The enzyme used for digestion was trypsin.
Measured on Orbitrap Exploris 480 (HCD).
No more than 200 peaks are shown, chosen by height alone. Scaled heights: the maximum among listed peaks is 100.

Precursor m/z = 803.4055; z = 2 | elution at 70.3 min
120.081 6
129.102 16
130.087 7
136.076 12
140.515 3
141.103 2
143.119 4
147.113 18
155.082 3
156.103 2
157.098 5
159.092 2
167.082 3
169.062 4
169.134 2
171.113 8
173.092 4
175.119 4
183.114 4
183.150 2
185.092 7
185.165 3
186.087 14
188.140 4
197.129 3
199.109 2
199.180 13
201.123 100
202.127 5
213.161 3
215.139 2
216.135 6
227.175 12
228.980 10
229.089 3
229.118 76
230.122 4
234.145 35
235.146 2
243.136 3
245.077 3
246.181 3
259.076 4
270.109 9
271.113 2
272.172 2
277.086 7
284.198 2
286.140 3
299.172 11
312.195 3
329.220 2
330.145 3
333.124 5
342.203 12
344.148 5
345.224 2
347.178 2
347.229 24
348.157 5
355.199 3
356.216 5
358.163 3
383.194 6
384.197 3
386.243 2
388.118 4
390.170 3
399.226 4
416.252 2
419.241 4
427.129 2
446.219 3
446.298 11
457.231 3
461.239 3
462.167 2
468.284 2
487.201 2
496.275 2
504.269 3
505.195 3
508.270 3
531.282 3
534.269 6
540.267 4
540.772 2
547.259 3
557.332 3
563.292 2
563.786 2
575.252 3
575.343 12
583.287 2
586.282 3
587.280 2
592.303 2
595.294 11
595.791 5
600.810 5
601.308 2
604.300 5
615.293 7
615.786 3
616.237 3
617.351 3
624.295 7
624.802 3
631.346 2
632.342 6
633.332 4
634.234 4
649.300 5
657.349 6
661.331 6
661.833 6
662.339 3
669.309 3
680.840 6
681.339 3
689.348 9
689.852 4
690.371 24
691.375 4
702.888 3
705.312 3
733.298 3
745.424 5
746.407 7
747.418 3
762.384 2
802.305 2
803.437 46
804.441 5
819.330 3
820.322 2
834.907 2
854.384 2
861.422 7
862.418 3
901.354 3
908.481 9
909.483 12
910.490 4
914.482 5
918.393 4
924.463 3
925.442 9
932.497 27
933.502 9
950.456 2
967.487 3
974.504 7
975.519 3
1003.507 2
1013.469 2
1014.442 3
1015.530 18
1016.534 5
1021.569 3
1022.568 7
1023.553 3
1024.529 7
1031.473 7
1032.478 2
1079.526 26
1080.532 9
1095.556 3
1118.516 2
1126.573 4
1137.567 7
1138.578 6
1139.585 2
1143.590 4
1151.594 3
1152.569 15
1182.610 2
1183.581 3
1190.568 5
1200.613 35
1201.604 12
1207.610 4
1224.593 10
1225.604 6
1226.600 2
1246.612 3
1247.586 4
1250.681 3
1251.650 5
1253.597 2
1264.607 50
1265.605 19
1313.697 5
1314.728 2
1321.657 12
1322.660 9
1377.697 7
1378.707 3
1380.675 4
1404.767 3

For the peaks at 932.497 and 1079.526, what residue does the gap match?
Spacing 147.029 -> methionine (M) with oxidation, residue mass 147.035.

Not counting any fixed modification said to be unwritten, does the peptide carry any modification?
Yes. Modification list: oxidation on M6.

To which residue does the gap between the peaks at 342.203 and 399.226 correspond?
With a residue mass of 57.021, glycine (G) matches the gap of 57.023.

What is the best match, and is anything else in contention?
1. DIIGQM(+15.99)ELDEVLSK (firm)

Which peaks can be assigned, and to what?
y1+ (147.11); y2+ (234.15); y3+ (347.23); y4+ (446.30); y5+ (575.34); y6+ (690.37); y8+ (932.50); y9+ (1079.53); y9++ (540.27); y10++ (604.30); y11+ (1264.61); y12+ (1377.70); y12++ (689.35); b2+ (229.12); b3+ (342.20); b4+ (399.23); b9+ (1031.47); y1-H2O+ (129.10); y1-NH3+ (130.09); y2-H2O+ (216.14); y3-H2O+ (329.22); y5-H2O+ (557.33); y8-H2O+ (914.48); y9-CH4SO+ (1015.53); y9-CH4SO++ (508.27); y10-CH4SO+ (1143.59); y10-NH3+ (1190.57); y10-H2O++ (595.29); y11-CH4SO+ (1200.61); y11-H2O+ (1246.61); y11-NH3+ (1247.59); y11-NH3++ (624.30); y12-CH4SO+ (1313.70); y12-CH4SO++ (657.35); y12-NH3++ (680.84); b9-H2O+ (1013.47); b9-NH3+ (1014.44); a2+ (201.12); int(IG-CO) (143.12); int(IG) (171.11); int(VL-CO) (185.17); int(GQ) (186.09); int(II-CO) (199.18); int(VL) (213.16); int(EL-CO) (215.14); int(II) (227.18); int(EL) (243.14); int(DE) (245.08); int(M(+15.99)E-H2O) (259.08); int(M(+15.99)E) (277.09); int(IIG) (284.20); int(IGQ) (299.17); int(GQM(+15.99)) (333.12); int(DEV) (344.15); int(ELD) (358.16); int(M(+15.99)EL) (390.17); int(LDEV) (457.23); int(GQM(+15.99)E) (462.17); int(M(+15.99)ELD) (505.20); a2+ 13C (202.13); b2+ 13C (230.12); y2+ 13C (235.15); y9++ 13C (540.77); y10-H2O++ 13C (595.79); y11-NH3++ 13C (624.80); y12-NH3++ 13C (681.34); y12++ 13C (689.85); y6+ 13C (691.38); y8+ 13C (933.50); y9-CH4SO+ 13C (1016.53); b9+ 13C (1032.48); y9+ 13C (1080.53); y11+ 13C (1265.61); y12+ 13C (1378.71)

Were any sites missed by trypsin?
None present.

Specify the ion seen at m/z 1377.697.
The identity of the m/z 1377.697 peak is y12+: the last 12 residues (IGQMELDEVLSK), charge 1+.

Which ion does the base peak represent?
The identity of the m/z 201.123 peak is a2+: the first 2 residues (DI), charge 1+, minus CO.

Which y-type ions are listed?
y1, y2, y3, y4, y5, y6, y8, y9, y10, y11 and y12.